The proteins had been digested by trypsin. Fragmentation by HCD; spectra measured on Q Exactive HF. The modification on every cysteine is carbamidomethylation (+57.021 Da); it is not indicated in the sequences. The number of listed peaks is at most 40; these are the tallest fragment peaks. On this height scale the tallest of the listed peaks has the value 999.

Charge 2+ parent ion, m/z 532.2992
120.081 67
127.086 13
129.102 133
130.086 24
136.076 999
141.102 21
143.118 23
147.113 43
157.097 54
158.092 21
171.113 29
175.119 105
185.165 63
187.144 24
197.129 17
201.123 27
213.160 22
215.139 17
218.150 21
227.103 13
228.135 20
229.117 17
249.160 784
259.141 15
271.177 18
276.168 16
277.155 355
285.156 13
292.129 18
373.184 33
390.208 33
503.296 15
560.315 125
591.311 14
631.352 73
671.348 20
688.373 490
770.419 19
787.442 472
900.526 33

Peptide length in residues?
Residues: 10.

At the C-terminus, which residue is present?
R, that is, arginine.

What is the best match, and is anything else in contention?
YLVGAGINTR (confident)

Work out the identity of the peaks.
136.076 Imm-Y, 249.160 a2, 688.373 y7, 787.442 y8, 277.155 b2, 129.102 internal VG-CO, 560.315 y5, 175.119 y1, 631.352 y6, 185.165 internal LV-CO, 157.097 internal VG, 390.208 y3, 900.526 y9, 373.184 y3-NH3, 171.113 internal GI, 143.118 internal GI-CO, 213.160 internal LV, 158.092 y1-NH3, 671.348 y7-NH3, 228.135 internal IN, 770.419 b8-H2O, 276.168 y2, 259.141 b2-H2O, 503.296 y4, 285.156 internal GIN

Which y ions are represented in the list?
y1, y2, y3, y4, y5, y6, y7, y8 and y9.

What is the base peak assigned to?
The m/z 136.076 peak is Imm-Y, meaning the immonium ion of tyrosine.